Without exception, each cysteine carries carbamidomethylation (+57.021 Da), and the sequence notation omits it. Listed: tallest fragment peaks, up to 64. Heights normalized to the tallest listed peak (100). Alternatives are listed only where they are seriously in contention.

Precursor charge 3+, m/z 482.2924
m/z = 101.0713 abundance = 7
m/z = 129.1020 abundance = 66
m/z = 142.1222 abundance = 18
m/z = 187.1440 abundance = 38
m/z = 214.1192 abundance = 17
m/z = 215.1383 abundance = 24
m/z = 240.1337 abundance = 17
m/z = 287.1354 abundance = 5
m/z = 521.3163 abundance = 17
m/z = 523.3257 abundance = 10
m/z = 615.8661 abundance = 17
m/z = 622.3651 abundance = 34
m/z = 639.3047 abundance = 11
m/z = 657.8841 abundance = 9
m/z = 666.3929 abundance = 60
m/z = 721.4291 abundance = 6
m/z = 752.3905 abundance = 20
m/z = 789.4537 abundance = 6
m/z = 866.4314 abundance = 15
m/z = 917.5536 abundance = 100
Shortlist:
#1 ITGQKPVVTFARK (99%)
Mods: none | Elemental formula: C66H113N19O17 | Precursor error: -0.6 ppm | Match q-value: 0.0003 | From protein: Large ribosomal subunit protein uL5 (rplE, Q88QM3) | Protein positions: 60-72 | Species: Pseudomonas putida | Observed mass: 1443.855 Da | Stretches of unproven order: G3-Q4, P6-V7, F10-K13
What each peak is:
101.07 → immonium Q
129.10 → y1-H2O
187.14 → a2
215.14 → b2
287.14 → TGQ internal
521.32 → y4
523.33 → y9 2+
615.87 → y11 2+
622.37 → y5
657.88 → y12-NH3 2+
666.39 → y12 2+
721.43 → y6
917.55 → y8

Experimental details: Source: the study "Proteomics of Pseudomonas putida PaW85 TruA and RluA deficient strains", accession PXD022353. Sample origin: Pseudomonas putida KT2440. Digestion of the proteins employed trypsin. Run on LTQ Orbitrap XL.